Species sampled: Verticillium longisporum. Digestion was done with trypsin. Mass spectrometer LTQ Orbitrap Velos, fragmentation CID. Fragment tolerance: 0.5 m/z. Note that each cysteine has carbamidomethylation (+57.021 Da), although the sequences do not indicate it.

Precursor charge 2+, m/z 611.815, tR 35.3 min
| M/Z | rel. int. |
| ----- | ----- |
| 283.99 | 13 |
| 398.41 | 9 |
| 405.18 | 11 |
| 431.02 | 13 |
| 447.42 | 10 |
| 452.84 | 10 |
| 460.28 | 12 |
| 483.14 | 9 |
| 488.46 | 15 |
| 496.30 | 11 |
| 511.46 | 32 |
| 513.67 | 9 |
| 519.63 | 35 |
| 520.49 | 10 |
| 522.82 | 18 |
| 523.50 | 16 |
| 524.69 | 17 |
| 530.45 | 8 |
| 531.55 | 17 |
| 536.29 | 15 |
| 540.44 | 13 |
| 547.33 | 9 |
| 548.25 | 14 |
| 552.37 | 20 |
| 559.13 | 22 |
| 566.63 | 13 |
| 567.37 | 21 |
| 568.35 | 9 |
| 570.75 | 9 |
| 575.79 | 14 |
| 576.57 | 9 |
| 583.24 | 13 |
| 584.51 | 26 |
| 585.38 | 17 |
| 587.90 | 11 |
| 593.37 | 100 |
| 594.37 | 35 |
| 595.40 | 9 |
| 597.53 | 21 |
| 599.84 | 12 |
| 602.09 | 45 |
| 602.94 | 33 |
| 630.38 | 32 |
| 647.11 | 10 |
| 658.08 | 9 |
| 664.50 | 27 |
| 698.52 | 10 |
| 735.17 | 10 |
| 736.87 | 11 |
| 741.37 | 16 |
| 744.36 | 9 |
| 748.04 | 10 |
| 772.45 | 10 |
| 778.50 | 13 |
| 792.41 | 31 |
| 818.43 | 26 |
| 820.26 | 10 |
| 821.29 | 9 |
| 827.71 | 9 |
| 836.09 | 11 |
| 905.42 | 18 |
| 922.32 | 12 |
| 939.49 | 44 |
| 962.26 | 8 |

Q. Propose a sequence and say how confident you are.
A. ALVFGAAGMSGNK (high)

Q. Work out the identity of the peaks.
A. {"y4": 405.18, "y5": 536.29, "y6": 593.37, "y9": 792.41, "y10": 939.49, "y11++": 519.63, "b5": 488.46, "b7": 630.38, "b9": 818.43, "b10": 905.42, "y6 M+1": 594.37}

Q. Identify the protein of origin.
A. Enolase (BN1708_008548, A0A0G4N5K5), residues 1192 to 1204 (not unique: other genes encoding it, 6).